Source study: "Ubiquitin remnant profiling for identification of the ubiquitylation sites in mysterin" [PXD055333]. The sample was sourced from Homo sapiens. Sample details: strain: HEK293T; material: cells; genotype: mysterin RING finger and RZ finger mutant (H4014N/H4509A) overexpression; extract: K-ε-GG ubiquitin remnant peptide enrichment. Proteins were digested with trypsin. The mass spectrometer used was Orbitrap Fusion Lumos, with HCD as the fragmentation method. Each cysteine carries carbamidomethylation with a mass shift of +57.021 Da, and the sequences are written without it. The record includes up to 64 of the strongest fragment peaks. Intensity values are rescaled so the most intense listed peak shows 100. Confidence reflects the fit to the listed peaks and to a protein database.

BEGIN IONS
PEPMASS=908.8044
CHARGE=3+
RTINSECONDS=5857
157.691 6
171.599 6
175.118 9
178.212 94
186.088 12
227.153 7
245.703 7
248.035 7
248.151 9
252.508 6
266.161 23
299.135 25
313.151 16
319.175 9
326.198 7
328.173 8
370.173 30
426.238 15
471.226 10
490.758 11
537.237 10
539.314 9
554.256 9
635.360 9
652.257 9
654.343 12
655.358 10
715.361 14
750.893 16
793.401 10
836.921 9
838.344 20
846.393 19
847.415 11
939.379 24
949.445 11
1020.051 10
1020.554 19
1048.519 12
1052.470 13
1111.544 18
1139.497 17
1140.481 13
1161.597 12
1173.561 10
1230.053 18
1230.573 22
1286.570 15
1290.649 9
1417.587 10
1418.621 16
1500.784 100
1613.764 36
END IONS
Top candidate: (+42.01)-AANATTNPSQLLPLELVDK(+114.04)CIGSR
Reliability: 99%
Other possibilities: none in contention
Calculated mass: 2723.3912 Da; Mass error: +0.1 ppm; From protein: U6 snRNA-associated Sm-like protein LSm5 (LSM5, Q9Y4Y9); Location: 2-25; Organism: Homo sapiens; Measured neutral mass: 2723.391 Da
Identified fragments:
y12: 1500.784
b4: 370.173
b3: 299.135
y17²⁺ 13C: 1020.554
b11: 1111.544
y12²⁺: 750.893
int(TNP): 313.151
int(PSQL): 426.238
y9: 1161.597
y8: 1048.519
y7: 949.445
y17²⁺: 1020.051
b5: 471.226
b6-H2O: 554.256
y10: 1290.649
y3: 319.175
y1: 175.118
Likely co-fragmented peptide: HKPFVSHFMPVMFSLTWDMACR [z=3] - b2 266.161, y5 652.257, y7 939.379, y8 1052.470, y9 1139.497, y10 1286.570